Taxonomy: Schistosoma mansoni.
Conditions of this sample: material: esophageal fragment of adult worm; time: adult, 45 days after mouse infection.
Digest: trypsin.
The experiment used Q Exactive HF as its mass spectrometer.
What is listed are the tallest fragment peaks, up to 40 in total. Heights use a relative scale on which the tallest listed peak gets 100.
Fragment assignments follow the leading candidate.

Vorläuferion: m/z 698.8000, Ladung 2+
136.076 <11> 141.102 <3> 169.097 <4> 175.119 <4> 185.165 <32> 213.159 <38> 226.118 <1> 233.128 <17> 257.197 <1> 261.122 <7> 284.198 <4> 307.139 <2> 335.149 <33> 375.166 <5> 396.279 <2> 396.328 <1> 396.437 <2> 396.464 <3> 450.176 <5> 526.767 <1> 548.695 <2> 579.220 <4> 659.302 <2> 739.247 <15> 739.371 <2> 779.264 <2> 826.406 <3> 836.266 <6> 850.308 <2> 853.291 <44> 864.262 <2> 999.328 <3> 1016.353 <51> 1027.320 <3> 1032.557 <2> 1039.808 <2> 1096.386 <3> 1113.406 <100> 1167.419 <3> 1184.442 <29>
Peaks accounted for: 136.076: imm. Y | 141.102: int(AP-28) | 169.097: int(AP) | 175.119: y1 | 185.165: a2 | 213.159: b2 | 233.128: int(PY-28) | 261.122: int(PY) | 284.198: b3 | 335.149: y2 | 375.166: int(PYN) | 450.176: y3 | 548.695: y8-17^2 | 579.220: y4 | 739.247: y5 | 779.264: int(PYNC[+57.0215]ED) | 836.266: y6-17 | 853.291: y6 | 999.328: y7-17 | 1016.353: y7 | 1096.386: y8-17 | 1113.406: y8 | 1167.419: y9-17 | 1184.442: y9
Match: VLAPYNC[+57.0215]EDC[+57.0215]R
Estimated probability: 99%
Formula: C57H89N17O20S2
Theoretical neutral mass: 1395.5911 Da
Precursor error: -4.1 ppm
Explained intensity: 93%
Bonds covered: 9 of 10
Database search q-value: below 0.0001
Species: Schistosoma mansoni
Measured neutral mass: 1395.585 Da
Order taken from the database: V1-L2